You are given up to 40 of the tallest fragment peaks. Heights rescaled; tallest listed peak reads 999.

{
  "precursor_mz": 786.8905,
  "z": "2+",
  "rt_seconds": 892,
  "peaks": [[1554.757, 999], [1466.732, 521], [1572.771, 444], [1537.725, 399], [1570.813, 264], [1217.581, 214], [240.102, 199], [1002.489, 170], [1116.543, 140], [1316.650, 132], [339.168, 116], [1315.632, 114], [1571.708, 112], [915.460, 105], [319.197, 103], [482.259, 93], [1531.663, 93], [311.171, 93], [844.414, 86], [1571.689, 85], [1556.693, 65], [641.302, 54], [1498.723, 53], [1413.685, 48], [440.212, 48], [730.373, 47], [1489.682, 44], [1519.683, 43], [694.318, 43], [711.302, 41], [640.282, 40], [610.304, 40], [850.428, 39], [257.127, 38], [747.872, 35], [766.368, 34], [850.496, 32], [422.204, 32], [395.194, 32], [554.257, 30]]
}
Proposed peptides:
- (cam)-QAVTNSANTFYATK, 0.35
Peak identities:
mz,ion
1572.771,parent
1217.581,y11
240.102,b2-NH3
1002.489,y9
1116.543,y10
1316.650,y12
339.168,b3-NH3
915.460,y8
319.197,y3
482.259,y4
844.414,y7
641.302,b6-NH3
440.212,b4-NH3
730.373,y6
257.127,b2
554.257,b5-NH3

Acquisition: The digest was prepared with trypsin. Instrument of acquisition: timsTOF Pro.